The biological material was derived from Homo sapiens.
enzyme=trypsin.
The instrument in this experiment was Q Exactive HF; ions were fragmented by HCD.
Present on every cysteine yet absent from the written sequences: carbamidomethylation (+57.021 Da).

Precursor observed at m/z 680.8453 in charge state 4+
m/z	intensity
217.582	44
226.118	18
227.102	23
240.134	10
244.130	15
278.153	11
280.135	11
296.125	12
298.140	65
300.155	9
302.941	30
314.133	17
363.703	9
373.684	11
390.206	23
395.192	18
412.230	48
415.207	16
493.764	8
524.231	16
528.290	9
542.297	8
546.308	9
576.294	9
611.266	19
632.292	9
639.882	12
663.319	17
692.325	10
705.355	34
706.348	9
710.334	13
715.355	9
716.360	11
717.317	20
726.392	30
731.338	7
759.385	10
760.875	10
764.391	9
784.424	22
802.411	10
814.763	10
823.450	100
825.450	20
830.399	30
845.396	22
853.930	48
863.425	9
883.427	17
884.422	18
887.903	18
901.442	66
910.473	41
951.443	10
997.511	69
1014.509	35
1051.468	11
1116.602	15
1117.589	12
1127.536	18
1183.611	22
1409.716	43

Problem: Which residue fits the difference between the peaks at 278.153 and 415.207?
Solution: The gap comes to 137.054. The residue that fits is histidine (H), residue mass 137.059.

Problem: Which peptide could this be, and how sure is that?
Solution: AIDGGKNTSGLPAEPESVSSPPTLHMK [high, 99%]

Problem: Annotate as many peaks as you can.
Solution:
y2	278.15
y3	415.21
y4	528.29
y6	726.39
y6²⁺	363.70
y7	823.45
y7²⁺	412.23
y8	910.47
y9	997.51
y11	1183.61
y13	1409.72
y13²⁺	705.36
y16²⁺	853.93
b3	300.16
b6	542.30
b10	901.44
b11	1014.51
y16-NH3²⁺	845.40
b10-H2O	883.43
b10-NH3	884.42
b16-NH3²⁺	760.88
internal EP	227.10
internal PES-H2O	296.13
internal PAE	298.14
internal PES	314.13
internal PAEP	395.19
internal PAEPE	524.23
internal PAEPES	611.27

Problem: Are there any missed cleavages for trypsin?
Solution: 1 found, after K6.